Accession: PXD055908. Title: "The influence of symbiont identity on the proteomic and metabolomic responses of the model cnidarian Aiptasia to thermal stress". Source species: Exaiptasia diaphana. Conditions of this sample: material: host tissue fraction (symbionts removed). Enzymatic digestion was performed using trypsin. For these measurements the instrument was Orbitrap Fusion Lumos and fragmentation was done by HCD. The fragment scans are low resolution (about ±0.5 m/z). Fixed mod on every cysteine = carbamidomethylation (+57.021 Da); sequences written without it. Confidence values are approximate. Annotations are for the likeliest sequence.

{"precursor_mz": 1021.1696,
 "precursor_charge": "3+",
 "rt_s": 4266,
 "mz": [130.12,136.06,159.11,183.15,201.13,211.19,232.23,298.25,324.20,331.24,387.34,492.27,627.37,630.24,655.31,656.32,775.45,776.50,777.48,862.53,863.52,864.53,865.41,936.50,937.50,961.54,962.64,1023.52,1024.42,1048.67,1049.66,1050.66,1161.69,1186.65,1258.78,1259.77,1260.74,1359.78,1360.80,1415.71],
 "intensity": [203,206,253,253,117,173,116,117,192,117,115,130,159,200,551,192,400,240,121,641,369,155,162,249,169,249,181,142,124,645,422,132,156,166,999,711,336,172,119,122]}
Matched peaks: 1258.78 (y12), 1259.77 (y12 iso1), 1048.67 (y10), 862.53 (y8), 655.31 (b6), 1049.66 (y10 iso1), 775.45 (y7), 863.52 (y8 iso1), 159.11 (imm(W)), 961.54 (y9), 936.50 (b9), 776.50 (y7 iso1), 136.06 (imm(Y)), 630.24 (y12^2), 324.20 (b3), 656.32 (b6 iso1), 962.64 (y9 iso1), 211.19 (b4^2), 1359.78 (y13), 937.50 (b9 iso1), 1186.65 (b11), 865.41 (b8), 627.37 (a6), 1161.69 (y11), 1023.52 (b10), 492.27 (b5), 1415.71 (b14 or b27^2), 1360.80 (y13 iso1), 331.24 (y3), 232.23 (y2)
Putative peptide: HGEPAYPLASYGN(+0.98)GWTTPISVSPSFIVGR, 90%
Chemical formula: C141H205N35O42 | Calculated monoisotopic mass: 3060.4981 Da | Error: -3.6 ppm | Matched intensity: 84% | Cleavages seen: 17 of 28 | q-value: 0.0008 | Protein: Ammonium transporter (A0A913X9H8) | Residues the ladder does not order: H1-E3, P7-L8, G12-T16, P23-I26, G28-R29